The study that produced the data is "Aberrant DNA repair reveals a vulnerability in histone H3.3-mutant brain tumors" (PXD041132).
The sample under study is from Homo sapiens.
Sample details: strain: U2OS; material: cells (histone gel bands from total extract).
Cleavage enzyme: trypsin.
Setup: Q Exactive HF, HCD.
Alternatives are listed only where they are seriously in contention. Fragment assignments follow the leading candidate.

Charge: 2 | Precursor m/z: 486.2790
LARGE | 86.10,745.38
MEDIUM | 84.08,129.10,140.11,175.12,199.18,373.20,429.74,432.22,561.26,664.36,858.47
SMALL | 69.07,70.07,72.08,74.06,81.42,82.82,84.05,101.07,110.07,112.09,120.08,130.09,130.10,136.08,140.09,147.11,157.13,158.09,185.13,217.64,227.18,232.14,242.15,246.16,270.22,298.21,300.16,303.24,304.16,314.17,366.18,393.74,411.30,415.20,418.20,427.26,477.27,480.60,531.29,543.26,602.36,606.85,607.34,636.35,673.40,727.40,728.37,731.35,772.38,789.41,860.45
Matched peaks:
- E-18 immonium, 84.05
- L/I immonium, 86.10
- Q immonium, 101.07
- R-17 immonium, 112.09
- y1-17, 158.09
- y1, 175.12
- a2, 199.18
- b2, 227.18
- LK(prop)-28 internal, 270.22
- LK(prop) internal, 298.21
- y2, 304.16
- K(prop)E internal, 314.17
- y5^2+, 373.20
- b3, 411.30
- y3-17, 415.20
- LK(prop)E internal, 427.26
- y6^2+, 429.74
- y3, 432.22
- y4-18, 543.26
- y4, 561.26
- y5, 745.38
- y6, 858.47
Top hit: ILK(prop)EQER - 90%
Molecular formula: C42H74N12O14; Calculated monoisotopic mass: 970.5447 Da; Precursor mass error: -1.3 ppm; Share of listed intensity explained: 64%; Backbone bonds with an ion: 6 of 6; Precursor neutral mass: 970.543 Da